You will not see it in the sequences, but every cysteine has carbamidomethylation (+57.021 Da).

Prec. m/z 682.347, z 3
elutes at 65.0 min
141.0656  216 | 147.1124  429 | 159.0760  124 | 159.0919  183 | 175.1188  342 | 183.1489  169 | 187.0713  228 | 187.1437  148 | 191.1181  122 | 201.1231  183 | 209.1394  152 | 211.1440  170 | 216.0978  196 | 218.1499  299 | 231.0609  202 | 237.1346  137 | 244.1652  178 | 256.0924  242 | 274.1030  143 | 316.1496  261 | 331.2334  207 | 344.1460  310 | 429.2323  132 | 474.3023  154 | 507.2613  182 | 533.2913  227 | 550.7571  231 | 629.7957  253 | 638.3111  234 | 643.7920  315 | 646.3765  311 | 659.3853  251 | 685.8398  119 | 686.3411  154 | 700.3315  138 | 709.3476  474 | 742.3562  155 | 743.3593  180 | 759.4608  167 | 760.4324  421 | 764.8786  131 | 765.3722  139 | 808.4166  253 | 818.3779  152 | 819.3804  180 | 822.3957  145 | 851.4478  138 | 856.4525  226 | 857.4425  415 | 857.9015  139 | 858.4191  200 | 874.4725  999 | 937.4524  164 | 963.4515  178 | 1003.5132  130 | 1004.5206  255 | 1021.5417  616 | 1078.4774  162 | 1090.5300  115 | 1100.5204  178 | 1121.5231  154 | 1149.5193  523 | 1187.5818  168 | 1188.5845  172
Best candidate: ADSAFTEREAAHIISDIAK
Probability: 0.99
PTMs: none; Calculated monoisotopic mass: 2044.0225 Da; Intensity explained: 30%; Bond coverage: 10 of 18; Organism: Dreissena polymorpha
Peak annotations: 147.11: y1, 218.15: y2, 331.23: y3, 533.29: y5, 646.38: y6, 759.46: y7, 187.07: b2, 274.10: b3, 1078.48: b10, 1149.52: b11, 643.79: b12 2+, 700.33: b13 2+, 857.90: b16 2+, 201.12: y2-NH3, 429.23: y4-NH3, 256.09: b3-H2O, 159.08: a2, 1121.52: a11, 316.15: int. ISD
Further peaks fit a co-eluting peptide: DDLFNTNASIVR/2 at m/z 682.84, with 175.12: y1, 231.06: b2, 344.15: b3, 474.30: y4, 659.39: y6, 760.43: y7, 874.47: y8, 1021.54: y9

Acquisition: Sample from Dreissena polymorpha. The peptides result from digestion with trypsin. MS instrument: Q Exactive HF.